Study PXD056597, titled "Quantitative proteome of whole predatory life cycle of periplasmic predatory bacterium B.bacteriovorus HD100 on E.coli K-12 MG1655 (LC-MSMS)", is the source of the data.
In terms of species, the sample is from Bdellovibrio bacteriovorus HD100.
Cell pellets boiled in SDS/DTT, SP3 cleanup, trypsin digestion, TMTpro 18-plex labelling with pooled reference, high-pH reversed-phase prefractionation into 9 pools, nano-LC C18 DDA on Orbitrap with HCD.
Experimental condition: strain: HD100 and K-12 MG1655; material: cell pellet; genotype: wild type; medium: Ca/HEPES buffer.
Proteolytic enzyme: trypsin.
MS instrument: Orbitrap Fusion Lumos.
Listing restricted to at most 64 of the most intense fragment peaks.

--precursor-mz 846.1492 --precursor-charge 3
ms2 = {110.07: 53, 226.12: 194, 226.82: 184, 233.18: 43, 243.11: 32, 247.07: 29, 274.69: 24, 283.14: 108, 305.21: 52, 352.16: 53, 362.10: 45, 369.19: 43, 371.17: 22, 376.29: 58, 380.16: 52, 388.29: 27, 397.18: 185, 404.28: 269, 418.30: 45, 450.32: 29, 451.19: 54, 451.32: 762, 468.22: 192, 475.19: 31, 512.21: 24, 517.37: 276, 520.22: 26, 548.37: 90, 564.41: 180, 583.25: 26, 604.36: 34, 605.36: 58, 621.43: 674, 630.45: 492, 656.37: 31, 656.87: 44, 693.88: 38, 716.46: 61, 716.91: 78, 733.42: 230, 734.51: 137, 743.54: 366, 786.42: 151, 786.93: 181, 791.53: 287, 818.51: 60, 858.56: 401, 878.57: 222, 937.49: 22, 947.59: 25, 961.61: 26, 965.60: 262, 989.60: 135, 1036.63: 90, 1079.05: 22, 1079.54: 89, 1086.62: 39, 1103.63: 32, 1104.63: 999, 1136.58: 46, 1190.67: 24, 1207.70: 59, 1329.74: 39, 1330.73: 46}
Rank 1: [TMTpro]-VLLIDMDPQGNASSGLGIK[TMTpro]
Certainty: 0.99
Competing matches: none close
Mods: a TMTpro tag on the N-terminus and a TMTpro tag on K19
Precursor error: +1.2 ppm
Intensity explained: 78%
Cleavages seen: 16 of 18
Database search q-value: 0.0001
Precursor neutral mass: 2535.426 Da
Marked peaks:
226.12 int(PQ)
243.11 int(GNA)
247.07 int(DM)
283.14 int(PQG)
305.21 intact tag
362.10 int(DMD)
371.17 int(QGNA)
376.29 a1
397.18 int(PQGN)
404.28 b1
451.32 y1
468.22 int(PQGNA)
475.19 int(IDMD)
517.37 b2
564.41 y2
621.43 y3
630.45 b3
716.91 y12 2+
734.51 y4
743.54 b4
791.53 y5
858.56 b5
878.57 y6
947.59 y7-H2O
961.61 a6
965.60 y7
989.60 b6
1036.63 y8
1086.62 b7-H2O
1104.63 b7
1190.67 y10-NH3
1207.70 y10
1329.74 b9